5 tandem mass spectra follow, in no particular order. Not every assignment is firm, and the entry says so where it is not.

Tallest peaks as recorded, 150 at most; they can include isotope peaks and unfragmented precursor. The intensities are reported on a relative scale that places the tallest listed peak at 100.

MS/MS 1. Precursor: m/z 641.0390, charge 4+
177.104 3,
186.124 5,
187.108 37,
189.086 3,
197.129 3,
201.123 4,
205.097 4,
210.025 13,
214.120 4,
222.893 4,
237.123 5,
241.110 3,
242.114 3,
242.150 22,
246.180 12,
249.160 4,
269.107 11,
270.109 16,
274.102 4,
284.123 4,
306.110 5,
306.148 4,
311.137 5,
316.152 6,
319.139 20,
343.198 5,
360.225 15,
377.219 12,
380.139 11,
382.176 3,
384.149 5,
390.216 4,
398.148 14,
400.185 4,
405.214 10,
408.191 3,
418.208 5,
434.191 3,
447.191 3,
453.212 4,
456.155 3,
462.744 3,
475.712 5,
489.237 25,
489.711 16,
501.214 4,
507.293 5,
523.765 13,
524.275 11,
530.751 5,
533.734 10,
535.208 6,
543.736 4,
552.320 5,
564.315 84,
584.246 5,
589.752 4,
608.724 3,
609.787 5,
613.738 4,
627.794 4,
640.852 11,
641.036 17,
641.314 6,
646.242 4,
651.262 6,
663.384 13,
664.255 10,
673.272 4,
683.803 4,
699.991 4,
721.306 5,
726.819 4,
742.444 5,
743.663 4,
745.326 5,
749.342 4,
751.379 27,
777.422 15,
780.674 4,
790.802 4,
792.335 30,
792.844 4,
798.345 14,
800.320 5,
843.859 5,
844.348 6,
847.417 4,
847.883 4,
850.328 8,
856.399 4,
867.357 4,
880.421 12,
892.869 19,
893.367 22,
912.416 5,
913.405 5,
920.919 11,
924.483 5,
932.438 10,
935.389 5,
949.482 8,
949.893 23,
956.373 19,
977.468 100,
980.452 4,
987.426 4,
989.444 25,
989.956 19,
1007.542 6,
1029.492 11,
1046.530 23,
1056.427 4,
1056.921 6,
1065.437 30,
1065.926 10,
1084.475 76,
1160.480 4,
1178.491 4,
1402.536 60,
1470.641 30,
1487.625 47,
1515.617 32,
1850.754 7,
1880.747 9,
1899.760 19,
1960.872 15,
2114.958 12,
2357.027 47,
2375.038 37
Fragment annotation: 564.315 [y5] | 1402.536 [b12] | 2357.027 [y21-H2O] | 1487.625 [a13] | 2375.038 [y21] | 187.108 [b2] | 1515.617 [b13] | 1470.641 [y14] | 989.444 [y18++] | 1046.530 [y10] | 949.893 [b17++] | 893.367 [b16++ 13C] | 242.150 [internal QL] | 319.139 [internal GFN] | 892.869 [b16++] | 641.036 [parent++++] | 270.109 [internal PGD] | 489.711 [b8++] | 1960.872 [y18-NH3] | 777.422 [y7] | 360.225 [y3] | 398.148 [internal EMH] | 523.765 [y10++] | 663.384 [y6] | 2114.958 [y19] | 246.180 [y2] | 920.919 [y17++] | 269.107 [internal MH] | 380.139 [internal EMH-H2O] | 1029.492 [y10-NH3] | 664.255 [b11-H2O++] | 932.438 [y9-NH3] | 1880.747 [b17-H2O] | 949.482 [y9] | 316.152 [b3] | 535.208 [internal EMHH] | 384.149 [internal PGDN] | 507.293 [y4] | 912.416 [y17-NH3++] | 343.198 [y3-NH3] | 721.306 [b6] | 584.246 [b5] | 418.208 [internal NVGF] | 186.124 [internal NV-CO] | 673.272 [b11++] | 201.123 [internal LS] | 284.123 [b7+++] | 683.803 [y13-NH3++] | 214.120 [internal NV] | 749.342 [y20+++] | 726.819 [y14-H2O++] | 847.883 [y16-NH3++] | 980.452 [y18-H2O++] | 856.399 [y16++] | 205.097 [internal GF] | 447.191 [b4] | 241.110 [b6+++] | 177.104 [internal GF-CO]
Ranking: {"SVEMHHEQLSEGLPGDNVGFNVK, carrying a calcium ion in place of two protons (+37.947 Da) at an undetermined site": 0.90}

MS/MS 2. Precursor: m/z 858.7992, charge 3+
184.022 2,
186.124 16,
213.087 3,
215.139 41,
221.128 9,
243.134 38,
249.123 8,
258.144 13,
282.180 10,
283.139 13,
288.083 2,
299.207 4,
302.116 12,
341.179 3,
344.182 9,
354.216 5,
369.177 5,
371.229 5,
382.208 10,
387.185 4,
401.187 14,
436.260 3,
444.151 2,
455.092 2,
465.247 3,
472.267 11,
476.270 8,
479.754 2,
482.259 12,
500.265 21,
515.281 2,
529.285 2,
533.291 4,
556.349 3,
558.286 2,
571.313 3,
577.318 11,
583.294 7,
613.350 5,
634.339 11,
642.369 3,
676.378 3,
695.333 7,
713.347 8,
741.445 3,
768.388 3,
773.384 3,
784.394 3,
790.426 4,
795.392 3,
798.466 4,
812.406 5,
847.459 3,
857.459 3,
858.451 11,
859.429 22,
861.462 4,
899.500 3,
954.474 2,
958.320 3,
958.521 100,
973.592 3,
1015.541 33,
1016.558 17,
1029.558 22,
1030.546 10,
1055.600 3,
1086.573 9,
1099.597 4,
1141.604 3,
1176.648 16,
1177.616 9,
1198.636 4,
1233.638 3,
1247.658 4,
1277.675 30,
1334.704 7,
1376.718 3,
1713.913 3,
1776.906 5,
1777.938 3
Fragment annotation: 958.521 [y9] | 215.139 [a2] | 243.134 [b2] | 1277.675 [y12] | 1029.558 [y10] | 500.265 [b5] | 1176.648 [y11] | 258.144 [internal TGV] | 283.139 [internal PAN] | 302.116 [internal PGM(ox)] | 482.259 [b5-H2O] | 577.318 [y5] | 382.208 [internal PANV] | 221.128 [internal TF-CO] | 344.182 [b3] | 476.270 [y4] | 249.123 [internal TF] | 613.350 [b6] | 1776.906 [y17] | 371.229 [internal TGVL] | 299.207 [internal LK(cam)] | 798.466 [b7] | 1099.597 [b10] | 861.462 [y8] | 1198.636 [b11] | 387.185 [internal ETGV] | 790.426 [y7] | 1713.913 [b16] | 1376.718 [y13] | 676.378 [y6] | 773.384 [y7-NH3] | 515.281 [y10++] | 479.754 [y9++]
Ranking: {"IETGVLK(cam)PGM(ox)VVTFAPANVTTEVK": 0.70}

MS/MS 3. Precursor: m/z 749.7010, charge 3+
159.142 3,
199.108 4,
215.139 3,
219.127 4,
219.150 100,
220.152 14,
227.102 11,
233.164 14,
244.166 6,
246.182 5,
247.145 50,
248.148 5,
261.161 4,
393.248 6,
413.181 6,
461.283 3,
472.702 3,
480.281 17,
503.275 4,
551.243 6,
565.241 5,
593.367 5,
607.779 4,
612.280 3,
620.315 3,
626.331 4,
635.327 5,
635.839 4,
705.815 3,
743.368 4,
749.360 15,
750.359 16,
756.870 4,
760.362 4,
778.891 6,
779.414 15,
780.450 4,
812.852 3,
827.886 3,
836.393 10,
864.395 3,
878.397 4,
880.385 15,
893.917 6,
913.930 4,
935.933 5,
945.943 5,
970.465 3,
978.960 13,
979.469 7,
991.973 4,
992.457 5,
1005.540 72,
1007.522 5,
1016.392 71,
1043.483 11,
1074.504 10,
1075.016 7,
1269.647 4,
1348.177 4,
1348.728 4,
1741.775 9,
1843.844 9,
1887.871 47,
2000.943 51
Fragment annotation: 219.150 [a2] | 1005.540 [y8] | 1016.392 [b9] | 2000.943 [y17] | 247.145 [b2] | 1887.871 [y16] | 480.281 [y4] | 233.164 [internal FI-CO] | 220.152 [a2 13C] | 227.102 [internal PE] | 1074.504 [y18++] | 836.393 [y14++] | 778.891 [y13++] | 393.248 [y3] | 413.181 [internal PEW] | 893.917 [y15++] | 593.367 [y5] | 992.457 [y17-NH3++] | 246.182 [y2] | 935.933 [y16-NH3++] | 248.148 [b2 13C] | 991.973 [y17-H2O++] | 199.108 [internal PE-CO] | 261.161 [internal FI] | 503.275 [y8++] | 743.368 [y12++] | 760.362 [internal PEWLSF] | 827.886 [y14-NH3++] | 215.139 [internal IT] | 461.283 [b4]
Ranking: {"VFITDDATDLIPEWLSFVK, carrying a calcium ion in place of two protons (+37.947 Da) at an undetermined site": 0.90}

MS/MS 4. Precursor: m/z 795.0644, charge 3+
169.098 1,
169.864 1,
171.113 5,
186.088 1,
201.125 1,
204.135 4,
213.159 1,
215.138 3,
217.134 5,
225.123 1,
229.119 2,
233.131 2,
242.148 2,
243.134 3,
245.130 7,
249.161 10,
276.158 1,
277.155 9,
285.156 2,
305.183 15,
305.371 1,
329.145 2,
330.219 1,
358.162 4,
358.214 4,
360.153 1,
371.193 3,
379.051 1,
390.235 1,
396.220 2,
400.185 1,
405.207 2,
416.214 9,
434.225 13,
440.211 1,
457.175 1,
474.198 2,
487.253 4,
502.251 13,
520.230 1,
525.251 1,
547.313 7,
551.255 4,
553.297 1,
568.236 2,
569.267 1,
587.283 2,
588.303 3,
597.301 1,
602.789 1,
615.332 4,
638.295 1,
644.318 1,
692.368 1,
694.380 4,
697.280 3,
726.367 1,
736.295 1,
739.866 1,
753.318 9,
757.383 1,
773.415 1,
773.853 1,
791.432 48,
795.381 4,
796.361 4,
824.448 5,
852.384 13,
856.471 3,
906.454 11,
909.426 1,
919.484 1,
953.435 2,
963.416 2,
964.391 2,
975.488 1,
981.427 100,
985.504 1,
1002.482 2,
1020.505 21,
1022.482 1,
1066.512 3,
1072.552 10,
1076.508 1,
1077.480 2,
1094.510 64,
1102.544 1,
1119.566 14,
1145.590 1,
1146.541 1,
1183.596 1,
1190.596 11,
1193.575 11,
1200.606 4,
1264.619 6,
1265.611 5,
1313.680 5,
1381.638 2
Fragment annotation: no ion series assigned
Ranking: not identified

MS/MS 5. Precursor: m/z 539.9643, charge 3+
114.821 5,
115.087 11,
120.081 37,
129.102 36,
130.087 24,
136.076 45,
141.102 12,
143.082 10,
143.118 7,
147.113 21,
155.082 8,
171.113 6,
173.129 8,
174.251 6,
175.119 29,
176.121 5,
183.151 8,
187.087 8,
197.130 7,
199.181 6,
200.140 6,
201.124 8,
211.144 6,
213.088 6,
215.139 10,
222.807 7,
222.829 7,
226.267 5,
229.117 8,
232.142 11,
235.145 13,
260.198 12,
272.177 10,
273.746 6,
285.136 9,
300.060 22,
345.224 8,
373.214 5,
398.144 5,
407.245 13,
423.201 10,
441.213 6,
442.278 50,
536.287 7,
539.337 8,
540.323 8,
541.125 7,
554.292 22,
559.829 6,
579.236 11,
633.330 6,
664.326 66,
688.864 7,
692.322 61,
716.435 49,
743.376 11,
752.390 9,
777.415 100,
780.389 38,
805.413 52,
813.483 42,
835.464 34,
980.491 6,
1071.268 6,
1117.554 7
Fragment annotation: 777.415 [a8] | 664.326 [a7] | 692.322 [b7] | 805.413 [b8] | 716.435 [y8] | 813.483 [y9] | 129.102 [y1-H2O] | 130.087 [y1-NH3] | 147.113 [y1] | 407.245 [y9++] | 260.198 [y2] | 115.087 [a2] | 579.236 [b6] | 143.082 [b2] | 688.864 [y14++] | 441.213 [internal PGGGTA]
Ranking: {"AAVEEGILPGGGTALIK plus a sodium ion in place of a proton (+21.982 Da), site not determined": 0.90}

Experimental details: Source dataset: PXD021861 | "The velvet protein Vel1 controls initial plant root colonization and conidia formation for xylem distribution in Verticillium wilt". The sample was obtained from Verticillium dahliae JR2. Digestion of the proteins employed trypsin. Instrument used: Q Exactive HF. Where isotope peaks gave a fragment's charge, it was converted to its singly charged m/z.